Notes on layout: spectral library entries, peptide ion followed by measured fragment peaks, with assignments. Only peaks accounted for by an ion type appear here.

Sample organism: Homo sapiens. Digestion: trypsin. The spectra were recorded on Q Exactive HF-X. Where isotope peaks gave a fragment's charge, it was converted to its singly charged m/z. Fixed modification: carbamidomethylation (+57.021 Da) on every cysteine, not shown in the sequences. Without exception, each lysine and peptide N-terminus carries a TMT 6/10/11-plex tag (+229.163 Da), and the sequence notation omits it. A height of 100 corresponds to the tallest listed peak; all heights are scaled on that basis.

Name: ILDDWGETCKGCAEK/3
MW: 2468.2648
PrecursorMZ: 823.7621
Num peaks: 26
159.092 2 imm W
230.170 65 whole tag
315.259 13 a1
343.254 19 b1
376.275 22 y1
456.338 7 b2
505.318 3 y2
571.365 14 b3
575.836 2 y6²⁺
576.357 3 y3
686.392 20 b4
736.386 2 y4
793.407 9 y5
872.470 3 b5
1058.535 4 b7
1310.693 4 y7
1411.743 8 y8
1540.785 2 y9
1597.807 8 y10
1783.887 21 y11
1893.924 2 b12
1898.912 9 y12
2013.939 6 y13
2094.003 4 b14
2127.023 12 y14
2469.271 100 precursor
Reliability: 99%